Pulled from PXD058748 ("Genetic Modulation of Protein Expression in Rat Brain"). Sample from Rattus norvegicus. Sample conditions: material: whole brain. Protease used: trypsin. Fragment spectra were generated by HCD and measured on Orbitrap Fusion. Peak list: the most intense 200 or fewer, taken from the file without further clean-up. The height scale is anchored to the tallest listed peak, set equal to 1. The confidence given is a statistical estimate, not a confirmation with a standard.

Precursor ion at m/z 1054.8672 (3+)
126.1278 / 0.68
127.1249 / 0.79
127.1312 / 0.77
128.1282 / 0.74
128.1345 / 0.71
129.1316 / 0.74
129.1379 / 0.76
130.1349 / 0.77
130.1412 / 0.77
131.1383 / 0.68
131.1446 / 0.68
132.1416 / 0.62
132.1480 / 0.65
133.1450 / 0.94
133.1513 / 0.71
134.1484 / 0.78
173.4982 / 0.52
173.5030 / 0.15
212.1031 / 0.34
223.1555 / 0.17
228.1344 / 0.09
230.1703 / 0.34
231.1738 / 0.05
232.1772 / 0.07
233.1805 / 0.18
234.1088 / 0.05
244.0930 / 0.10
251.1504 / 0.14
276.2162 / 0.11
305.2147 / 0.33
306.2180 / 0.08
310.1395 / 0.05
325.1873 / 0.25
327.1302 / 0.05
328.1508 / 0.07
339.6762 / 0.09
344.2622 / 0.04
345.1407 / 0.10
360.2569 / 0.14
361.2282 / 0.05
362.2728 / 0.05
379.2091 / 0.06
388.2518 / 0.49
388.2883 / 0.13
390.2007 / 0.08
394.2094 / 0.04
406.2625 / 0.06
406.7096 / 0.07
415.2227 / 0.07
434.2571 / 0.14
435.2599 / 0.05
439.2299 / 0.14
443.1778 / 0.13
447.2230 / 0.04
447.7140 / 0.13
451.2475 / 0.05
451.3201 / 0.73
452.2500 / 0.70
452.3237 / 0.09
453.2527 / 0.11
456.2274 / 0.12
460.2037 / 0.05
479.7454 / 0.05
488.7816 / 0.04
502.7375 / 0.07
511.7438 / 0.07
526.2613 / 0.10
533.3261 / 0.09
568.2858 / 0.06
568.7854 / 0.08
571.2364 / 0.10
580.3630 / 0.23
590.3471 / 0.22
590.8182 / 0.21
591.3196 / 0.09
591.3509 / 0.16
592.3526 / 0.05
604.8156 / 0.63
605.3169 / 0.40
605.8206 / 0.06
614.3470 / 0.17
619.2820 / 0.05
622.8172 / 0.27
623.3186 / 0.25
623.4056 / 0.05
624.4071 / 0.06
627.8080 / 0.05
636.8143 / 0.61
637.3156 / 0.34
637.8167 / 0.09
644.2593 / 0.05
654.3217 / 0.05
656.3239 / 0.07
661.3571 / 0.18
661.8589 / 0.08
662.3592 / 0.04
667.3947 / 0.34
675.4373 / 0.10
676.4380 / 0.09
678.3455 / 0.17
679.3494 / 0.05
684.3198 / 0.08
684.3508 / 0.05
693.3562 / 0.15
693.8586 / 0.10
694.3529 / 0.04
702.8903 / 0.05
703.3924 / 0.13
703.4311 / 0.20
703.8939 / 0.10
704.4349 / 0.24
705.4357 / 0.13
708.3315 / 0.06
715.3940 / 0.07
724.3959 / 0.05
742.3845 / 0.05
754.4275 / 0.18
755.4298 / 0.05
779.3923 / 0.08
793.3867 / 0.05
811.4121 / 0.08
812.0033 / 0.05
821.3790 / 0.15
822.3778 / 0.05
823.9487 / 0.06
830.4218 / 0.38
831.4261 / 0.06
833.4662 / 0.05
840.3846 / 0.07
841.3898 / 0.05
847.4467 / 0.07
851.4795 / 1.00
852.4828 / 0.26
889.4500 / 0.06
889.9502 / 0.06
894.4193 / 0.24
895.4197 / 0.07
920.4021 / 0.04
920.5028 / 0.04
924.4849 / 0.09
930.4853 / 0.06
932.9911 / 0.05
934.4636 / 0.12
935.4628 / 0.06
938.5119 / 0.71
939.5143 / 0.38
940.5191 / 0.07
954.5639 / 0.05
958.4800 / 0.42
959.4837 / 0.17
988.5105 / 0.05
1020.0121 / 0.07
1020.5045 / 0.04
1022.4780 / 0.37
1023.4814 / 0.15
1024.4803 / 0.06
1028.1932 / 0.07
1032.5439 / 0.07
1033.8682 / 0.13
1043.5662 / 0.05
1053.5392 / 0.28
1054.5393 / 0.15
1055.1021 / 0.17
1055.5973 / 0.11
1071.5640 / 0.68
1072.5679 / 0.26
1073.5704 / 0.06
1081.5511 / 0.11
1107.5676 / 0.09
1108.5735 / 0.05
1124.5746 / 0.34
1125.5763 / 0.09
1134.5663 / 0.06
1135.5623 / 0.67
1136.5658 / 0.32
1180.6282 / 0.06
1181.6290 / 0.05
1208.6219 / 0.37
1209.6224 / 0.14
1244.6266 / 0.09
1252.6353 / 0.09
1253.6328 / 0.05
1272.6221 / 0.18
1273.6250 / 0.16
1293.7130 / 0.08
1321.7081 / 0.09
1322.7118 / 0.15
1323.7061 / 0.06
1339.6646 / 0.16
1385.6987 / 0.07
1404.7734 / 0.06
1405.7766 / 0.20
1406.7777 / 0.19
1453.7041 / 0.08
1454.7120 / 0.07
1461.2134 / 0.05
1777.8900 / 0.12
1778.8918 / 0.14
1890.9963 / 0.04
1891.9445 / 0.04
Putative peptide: [TMTpro]-M[Oxidation]PETDQLHLPNLNSQADSPSSEK[TMTpro] - 0.99
Bond coverage: 18 of 22 | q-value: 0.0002 | Protein: LIM and calponin homology domains 1 (Limch1, A0A8I6A611) | Location: 1185-1207 | Species: Rattus norvegicus | Measured neutral mass: 3161.580 Da | Order not fixed by the main ion series: P2-E3, P10-L12, A16-D17
Ion assignments: 126.13: reporter; 127.12: reporter; 127.13: reporter; 128.13: reporter; 128.13: reporter; 129.13: reporter; 129.14: reporter; 130.13: reporter; 130.14: reporter; 131.14: reporter; 131.14: reporter; 132.14: reporter; 132.15: reporter; 133.15: reporter; 133.15: reporter; 134.15: reporter; 305.21: tag ion; 306.22: tag ion iso1; 310.14: PET-18 internal; 325.19: LPN internal; 327.13: TDQ-18 internal; 328.15: PET internal; 345.14: TDQ internal; 379.21: QLH internal; 439.23: PNLN internal; 443.18: PETD internal; 451.32: y(1); 452.25: b(1); 452.32: y(1) iso1; 453.25: b(1) iso1; 526.26: PNLNS internal; 571.24: PETDQ internal; 580.36: y(2); 614.35: b(3)-64; 627.81: b(8)-18(2+); 636.81: b(8)(2+); 637.32: b(8)(2+) iso1; 637.82: b(8)(2+) iso2; 654.32: PNLNSQ internal; 667.39: y(3); 678.35: b(3); 679.35: b(3) iso1; 684.32: PETDQL internal; 684.35: b(9)-18(2+); 693.36: b(9)(2+); 693.86: b(9)(2+) iso1; 715.39: b(4)-64; 754.43: y(4); 755.43: y(4) iso1; 779.39: b(4); 830.42: b(5)-64; 831.43: b(5)-64 iso1; 833.47: y(5)-18; 851.48: y(5); 852.48: y(5) iso1; 889.45: y(14)(2+); 889.95: y(14)(2+) iso1; 894.42: b(5); 895.42: b(5) iso1; 920.50: y(6)-18; 938.51: y(6); 939.51: y(6) iso1; 940.52: y(6) iso2; 958.48: b(6)-64; 959.48: b(6)-64 iso1; 1020.01: b(15)(2+); 1022.48: b(6); 1023.48: b(6) iso1; 1024.48: b(6) iso2; 1071.56: b(7)-64; 1072.57: b(7)-64 iso1; 1073.57: b(7)-64 iso2; 1107.57: a(7); 1108.57: a(7) iso1; 1124.57: y(8); 1125.58: y(8) iso1; 1135.56: b(7); 1136.57: b(7) iso1; 1208.62: b(8)-64; 1209.62: b(8)-64 iso1; 1244.63: a(8); 1252.64: y(9); 1253.63: y(9) iso1; 1272.62: b(8); 1273.63: b(8) iso1; 1321.71: b(9)-64; 1339.66: y(10); 1385.70: b(9); 1453.70: y(11); 1454.71: y(11) iso1; 1777.89: y(14); 1778.89: y(14) iso1